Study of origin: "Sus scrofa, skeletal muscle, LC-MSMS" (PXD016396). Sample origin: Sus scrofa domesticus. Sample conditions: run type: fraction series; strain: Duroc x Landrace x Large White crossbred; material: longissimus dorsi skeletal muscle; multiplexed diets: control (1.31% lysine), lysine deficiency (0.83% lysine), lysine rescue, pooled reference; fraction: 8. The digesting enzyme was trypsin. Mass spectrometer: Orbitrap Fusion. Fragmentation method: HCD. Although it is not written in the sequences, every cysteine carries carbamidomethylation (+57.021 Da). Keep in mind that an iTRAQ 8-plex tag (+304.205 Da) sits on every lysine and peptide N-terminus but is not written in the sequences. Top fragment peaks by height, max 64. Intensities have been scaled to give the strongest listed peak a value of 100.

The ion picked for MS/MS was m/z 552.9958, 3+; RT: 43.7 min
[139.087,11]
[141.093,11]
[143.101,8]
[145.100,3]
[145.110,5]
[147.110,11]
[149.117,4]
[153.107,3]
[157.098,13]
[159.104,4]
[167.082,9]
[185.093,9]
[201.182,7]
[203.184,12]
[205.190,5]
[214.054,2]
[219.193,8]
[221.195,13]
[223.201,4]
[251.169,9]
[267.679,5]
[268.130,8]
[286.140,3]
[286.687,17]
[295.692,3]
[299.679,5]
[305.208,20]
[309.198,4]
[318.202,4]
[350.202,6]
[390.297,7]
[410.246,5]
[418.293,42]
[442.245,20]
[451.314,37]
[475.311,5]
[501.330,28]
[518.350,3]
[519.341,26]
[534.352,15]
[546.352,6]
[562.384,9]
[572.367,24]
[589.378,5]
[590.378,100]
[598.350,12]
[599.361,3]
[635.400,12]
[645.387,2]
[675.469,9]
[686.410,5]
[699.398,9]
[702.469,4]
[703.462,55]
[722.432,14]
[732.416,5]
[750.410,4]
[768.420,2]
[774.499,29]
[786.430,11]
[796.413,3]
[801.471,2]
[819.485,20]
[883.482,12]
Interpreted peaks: 590.378 (b3) | 703.462 (b4) | 418.293 (b1) | 451.314 (y1) | 774.499 (b5) | 501.330 (b2-H2O) | 519.341 (b2) | 572.367 (b3-H2O) | 819.485 (y5-CH4SO) | 442.245 (y5++) | 534.352 (y2-CH4SO) | 722.432 (y4-CH4SO) | 157.098 (PS-CO internal) | 598.350 (y2) | 635.400 (y3-CH4SO) | 883.482 (y5) | 786.430 (y4) | 185.093 (PS internal) | 562.384 (a3) | 699.398 (y3) | 675.469 (a4) | 167.082 (PS-H2O internal) | 268.130 (PST-H2O internal) | 390.297 (a1) | 350.202 (y3++) | 410.246 (y5-CH4SO++) | 267.679 (y2-CH4SO++) | 299.679 (y2++) | 318.202 (y3-CH4SO++) | 286.140 (PST internal) | 768.420 (y4-H2O)
Plausible peptides:
#1 ITALAPSTM(+15.99)K, probability 0.65
#2 LTALAPSTM(+15.99)K, probability 0.35
I/L variants: identical fragment masses.